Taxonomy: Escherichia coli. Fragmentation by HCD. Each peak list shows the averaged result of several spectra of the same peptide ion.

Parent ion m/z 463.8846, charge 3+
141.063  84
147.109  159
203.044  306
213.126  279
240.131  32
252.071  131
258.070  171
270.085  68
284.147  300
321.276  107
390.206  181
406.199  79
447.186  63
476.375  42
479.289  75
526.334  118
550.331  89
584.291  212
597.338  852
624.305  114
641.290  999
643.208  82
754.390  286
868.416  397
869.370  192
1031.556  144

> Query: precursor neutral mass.
1388.632 Da; that is (m/z − 1.00728) times 3.

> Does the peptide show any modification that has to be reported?
No, there is none to report.

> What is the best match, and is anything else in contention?
AGETYNIGGHNEK
Confidence: confident

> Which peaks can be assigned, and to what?
y1 147.109 | y3 390.206 | y5 584.291 | y6 641.290 | y7 754.390 | y8 868.416

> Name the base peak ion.
m/z 641.290 is labelled y6, which refers to the last 6 residues (GGHNEK), charge 1+.